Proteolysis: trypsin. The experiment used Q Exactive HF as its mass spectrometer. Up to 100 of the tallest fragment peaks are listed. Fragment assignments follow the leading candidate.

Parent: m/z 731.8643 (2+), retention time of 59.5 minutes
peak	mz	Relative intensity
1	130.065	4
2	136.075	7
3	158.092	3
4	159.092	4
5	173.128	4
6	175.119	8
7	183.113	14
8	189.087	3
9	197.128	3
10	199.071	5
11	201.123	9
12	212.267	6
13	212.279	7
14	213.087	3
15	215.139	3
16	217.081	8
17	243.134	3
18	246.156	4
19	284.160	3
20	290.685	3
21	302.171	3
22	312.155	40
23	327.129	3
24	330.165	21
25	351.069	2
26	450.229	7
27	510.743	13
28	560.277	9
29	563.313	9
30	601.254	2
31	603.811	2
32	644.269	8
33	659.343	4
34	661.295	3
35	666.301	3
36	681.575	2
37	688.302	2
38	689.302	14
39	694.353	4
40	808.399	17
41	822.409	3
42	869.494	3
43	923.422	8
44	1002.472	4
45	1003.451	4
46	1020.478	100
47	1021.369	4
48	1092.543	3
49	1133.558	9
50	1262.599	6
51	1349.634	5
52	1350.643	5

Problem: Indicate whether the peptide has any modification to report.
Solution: No modification to report.

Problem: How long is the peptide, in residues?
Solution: Residue count: 13.

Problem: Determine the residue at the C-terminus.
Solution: Arginine [R].

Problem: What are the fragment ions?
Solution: 175.119 [y1] | 450.229 [y4] | 563.313 [y5] | 694.353 [y6] | 808.399 [y7] | 923.422 [y8] | 1020.478 [y9] | 510.743 [y9^2] | 1133.558 [y10] | 1262.599 [y11] | 1349.634 [y12] | 201.123 [b2] | 330.165 [b3] | 158.092 [y1-17] | 1002.472 [y9-18] | 1003.451 [y9-17] | 183.113 [b2-18] | 312.155 [b3-18] | 173.128 [a2] | 302.171 [a3] | 189.087 [internal-ST] | 199.071 [internal-SE-18] | 213.087 [internal-PD] | 215.139 [internal-EL-28] | 217.081 [internal-SE] | 243.134 [internal-EL] | 327.129 [internal-PDN] | 1350.643 [y12+i]

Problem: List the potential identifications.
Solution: ISELPDNMLSTSR
Reliability: 99%

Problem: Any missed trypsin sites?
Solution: No.

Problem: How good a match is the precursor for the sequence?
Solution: Theory gives m/z 731.8639; the error is then +0.5 ppm.

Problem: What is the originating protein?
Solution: MAX gene-associated protein (Mga, A2AWL7), residues 481 to 493.